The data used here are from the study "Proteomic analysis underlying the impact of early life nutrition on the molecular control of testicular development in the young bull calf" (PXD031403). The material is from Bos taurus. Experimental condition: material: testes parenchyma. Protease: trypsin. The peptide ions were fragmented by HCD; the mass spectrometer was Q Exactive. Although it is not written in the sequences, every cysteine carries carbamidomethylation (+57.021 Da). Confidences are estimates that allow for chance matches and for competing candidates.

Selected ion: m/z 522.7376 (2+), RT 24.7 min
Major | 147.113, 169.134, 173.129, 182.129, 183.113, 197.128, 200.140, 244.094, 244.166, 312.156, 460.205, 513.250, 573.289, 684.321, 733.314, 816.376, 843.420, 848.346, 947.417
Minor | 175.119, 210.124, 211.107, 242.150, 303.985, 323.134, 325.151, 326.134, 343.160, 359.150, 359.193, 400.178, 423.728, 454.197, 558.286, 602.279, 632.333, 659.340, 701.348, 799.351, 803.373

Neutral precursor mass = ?
1043.461 Da; that is (m/z − 1.00728) times 2.

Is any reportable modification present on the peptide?
No modifications to list.

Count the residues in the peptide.
The peptide has 10 residues.

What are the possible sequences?
PVDMGGDEPK [99%]

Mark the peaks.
{"848.346": "y8", "169.134": "a2", "147.113": "y1", "244.166": "y2", "947.417": "y9", "197.128": "b2", "312.156": "b3", "733.314": "y7", "602.279": "y6"}

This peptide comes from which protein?
Nuclear autoantigenic sperm protein (NASP, Q2T9P4), residues 297 to 306.

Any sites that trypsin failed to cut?
No.

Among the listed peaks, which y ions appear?
y1, y2, y6, y7, y8 and y9.

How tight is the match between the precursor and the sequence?
m/z (calc) = 522.7370; error = +1.2 ppm.